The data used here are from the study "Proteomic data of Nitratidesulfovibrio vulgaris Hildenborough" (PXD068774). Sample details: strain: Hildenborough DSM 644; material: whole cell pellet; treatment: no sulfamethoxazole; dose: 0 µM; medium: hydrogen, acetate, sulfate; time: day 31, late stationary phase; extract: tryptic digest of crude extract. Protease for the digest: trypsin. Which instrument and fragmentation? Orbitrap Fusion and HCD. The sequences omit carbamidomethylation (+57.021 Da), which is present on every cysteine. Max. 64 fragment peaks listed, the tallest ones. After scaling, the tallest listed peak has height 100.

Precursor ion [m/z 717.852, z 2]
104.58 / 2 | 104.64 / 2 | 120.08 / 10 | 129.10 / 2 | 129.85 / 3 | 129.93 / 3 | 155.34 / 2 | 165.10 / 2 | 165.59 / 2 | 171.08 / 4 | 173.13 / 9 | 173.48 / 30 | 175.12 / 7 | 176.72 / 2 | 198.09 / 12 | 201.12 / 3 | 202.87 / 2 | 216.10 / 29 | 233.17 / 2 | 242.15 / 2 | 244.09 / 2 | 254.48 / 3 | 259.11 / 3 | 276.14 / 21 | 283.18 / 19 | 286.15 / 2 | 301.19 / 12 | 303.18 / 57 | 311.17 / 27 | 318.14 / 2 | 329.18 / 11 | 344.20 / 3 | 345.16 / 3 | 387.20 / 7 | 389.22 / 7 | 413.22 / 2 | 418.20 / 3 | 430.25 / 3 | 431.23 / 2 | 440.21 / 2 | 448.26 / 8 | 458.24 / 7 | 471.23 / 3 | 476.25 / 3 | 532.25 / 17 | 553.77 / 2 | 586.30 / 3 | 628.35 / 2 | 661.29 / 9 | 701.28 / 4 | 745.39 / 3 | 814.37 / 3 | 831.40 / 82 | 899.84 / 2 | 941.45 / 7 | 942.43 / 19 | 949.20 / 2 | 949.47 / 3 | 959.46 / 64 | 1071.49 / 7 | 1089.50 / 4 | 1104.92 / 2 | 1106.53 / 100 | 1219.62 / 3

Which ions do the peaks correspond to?
175.12 y1, 303.18 y2, 418.20 y3, 532.25 y4, 661.29 y5, 831.40 y7, 959.46 y8, 1106.53 y9, 553.77 y9(2+), 1219.62 y10, 216.10 b3, 329.18 b4, 476.25 b5, 286.15 y2-17, 701.28 y6-17, 814.37 y7-17, 941.45 y8-18, 942.43 y8-17, 471.23 y8-18(2+), 1089.50 y9-17, 198.09 b3-18, 311.17 b4-18, 458.24 b5-18, 586.30 b6-18, 301.19 a4, 448.26 a5, 173.13 internal SI-28, 201.12 internal SI, 242.15 internal QL, 244.09 internal EN, 276.14 internal FQ, 389.22 internal IFQ, 120.08 imm(F)

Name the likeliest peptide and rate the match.
  GASIFQLGENDQR (almost certain, 99%)

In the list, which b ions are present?
b3, b4 and b5.

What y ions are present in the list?
y1, y2, y3, y4, y5, y7, y8, y9 and y10.

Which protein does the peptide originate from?
Formate dehydrogenase, alpha subunit, selenocysteine-containing (fdnG-1, Q72EJ1), residues 91 to 103.